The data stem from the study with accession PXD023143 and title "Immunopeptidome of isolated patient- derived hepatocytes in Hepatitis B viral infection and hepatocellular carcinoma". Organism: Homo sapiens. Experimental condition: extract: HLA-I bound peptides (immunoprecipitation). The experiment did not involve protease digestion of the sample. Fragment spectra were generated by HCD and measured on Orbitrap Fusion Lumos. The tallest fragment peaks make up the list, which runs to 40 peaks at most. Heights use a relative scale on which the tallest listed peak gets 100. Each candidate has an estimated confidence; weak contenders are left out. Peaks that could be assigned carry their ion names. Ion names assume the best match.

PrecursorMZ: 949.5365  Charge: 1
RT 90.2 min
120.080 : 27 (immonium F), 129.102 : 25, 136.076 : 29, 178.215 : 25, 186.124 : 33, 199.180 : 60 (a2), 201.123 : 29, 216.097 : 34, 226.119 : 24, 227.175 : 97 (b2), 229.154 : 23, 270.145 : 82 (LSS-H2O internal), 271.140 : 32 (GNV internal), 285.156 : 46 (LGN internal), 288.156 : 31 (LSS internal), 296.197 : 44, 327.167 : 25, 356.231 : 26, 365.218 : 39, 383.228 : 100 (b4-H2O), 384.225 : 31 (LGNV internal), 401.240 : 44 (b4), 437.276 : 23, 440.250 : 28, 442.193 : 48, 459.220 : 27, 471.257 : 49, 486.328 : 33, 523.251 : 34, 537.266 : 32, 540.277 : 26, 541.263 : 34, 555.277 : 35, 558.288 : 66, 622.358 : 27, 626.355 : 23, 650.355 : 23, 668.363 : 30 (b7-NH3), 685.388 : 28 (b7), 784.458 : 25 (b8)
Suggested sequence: LLSSLGNVF [secure]
Mods: none | Error: +1.3 ppm | Explained intensity: 42% | Residues the ladder does not order: L5-N7